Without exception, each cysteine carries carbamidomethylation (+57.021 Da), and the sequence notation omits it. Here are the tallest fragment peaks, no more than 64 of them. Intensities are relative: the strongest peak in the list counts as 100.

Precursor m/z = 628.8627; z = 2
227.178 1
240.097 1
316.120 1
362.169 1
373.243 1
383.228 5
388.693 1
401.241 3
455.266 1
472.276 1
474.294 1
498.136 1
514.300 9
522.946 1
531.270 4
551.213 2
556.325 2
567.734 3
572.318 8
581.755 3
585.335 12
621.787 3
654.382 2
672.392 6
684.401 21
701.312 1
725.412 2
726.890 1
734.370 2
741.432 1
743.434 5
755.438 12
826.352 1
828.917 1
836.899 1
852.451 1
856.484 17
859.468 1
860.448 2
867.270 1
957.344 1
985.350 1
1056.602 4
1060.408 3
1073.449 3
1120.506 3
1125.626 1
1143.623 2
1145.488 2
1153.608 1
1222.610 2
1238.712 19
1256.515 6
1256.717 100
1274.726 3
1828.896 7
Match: ISK(+72.02)TAVAPIER
Chance of being right: 0.90
Next best: none
Modified residues: lactylation on K3 | Calculated monoisotopic mass: 1255.7136 Da | Mass error: -2.2 ppm | Share of listed intensity explained: 69% | Protein match: ADP/ATP translocase 2 (Slc25a5, P51881) | Position in protein: 21-31 | Cleavage: one end was not made by the enzyme
Interpreted peaks: 1256.717 [parent], 684.401 [y6], 856.484 [y8], 755.438 [y7], 585.335 [y5], 514.300 [y4], 572.318 [y10^2], 672.392 [b6], 383.228 [b3-18], 743.434 [b7], 1056.602 [y9], 401.241 [b3], 725.412 [b7-18], 654.382 [b6-18], 1143.623 [y10], 1125.626 [y10-18], 373.243 [a3], 472.276 [internal K(+72.02)TAV]

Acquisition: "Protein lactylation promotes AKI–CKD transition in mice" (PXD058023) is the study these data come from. This one is from Mus musculus. Conditions of this sample: material: kidney. The protease used was trypsin. Recorded on timsTOF Pro. Fragment m/z values are singly charged equivalents where a charge could be assigned, and as recorded otherwise.